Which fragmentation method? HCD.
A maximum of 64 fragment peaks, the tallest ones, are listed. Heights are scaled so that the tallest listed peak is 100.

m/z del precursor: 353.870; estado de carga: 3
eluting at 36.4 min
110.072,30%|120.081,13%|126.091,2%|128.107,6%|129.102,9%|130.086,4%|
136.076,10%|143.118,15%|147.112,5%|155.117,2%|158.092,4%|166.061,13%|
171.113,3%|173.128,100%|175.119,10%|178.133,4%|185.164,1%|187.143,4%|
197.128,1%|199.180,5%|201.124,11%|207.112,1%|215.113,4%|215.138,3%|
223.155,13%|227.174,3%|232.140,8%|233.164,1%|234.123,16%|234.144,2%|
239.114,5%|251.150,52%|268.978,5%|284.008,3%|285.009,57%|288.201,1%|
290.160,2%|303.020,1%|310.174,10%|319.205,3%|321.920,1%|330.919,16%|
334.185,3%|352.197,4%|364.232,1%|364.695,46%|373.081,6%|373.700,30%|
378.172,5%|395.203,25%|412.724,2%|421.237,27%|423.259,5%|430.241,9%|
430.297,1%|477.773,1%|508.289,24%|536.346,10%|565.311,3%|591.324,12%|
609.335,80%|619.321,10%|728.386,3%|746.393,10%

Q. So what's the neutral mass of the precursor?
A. That works out to 1058.588 Da: (m/z − 1.00728) × 3.

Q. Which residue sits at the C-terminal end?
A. Arginine, written R.

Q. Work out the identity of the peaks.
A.
ion	m/z
y_1 +R	175.12
y_2 +G	232.14
y_3 +Y	395.20
y_4 +L	508.29
y_5 +T	609.34
y_6 +H	746.39
y_6++	373.70
y_7++ +L	430.24
b_2 +SL	201.12
y_1-NH3	158.09
y_2-NH3	215.11
y_5-H2O	591.32
y_6-H2O	728.39
y_6-H2O++	364.70
y_7-H2O++	421.24
a_2	173.13
internal TL-CO	187.14
internal TL-H2O	197.13
internal LL-CO	199.18
internal TL	215.14
internal LH-CO	223.16
internal LL	227.17
internal HT	239.11
internal LH	251.15
internal LHT-H2O	334.19
internal LHT	352.20
internal LLH	364.23
imm(H)	110.07
imm(Y)	136.08

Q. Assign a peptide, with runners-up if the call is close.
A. SLLHTLYGR, 0.99

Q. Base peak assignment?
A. At m/z 173.128: a_2, corresponding to the first 2 residues (SL), charge 1+, minus CO.

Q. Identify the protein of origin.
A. Succinate dehydrogenase [ubiquinone] flavoprotein subunit, mitochondrial (SDHA, P31040), residues 199 to 207.

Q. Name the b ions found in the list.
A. b2.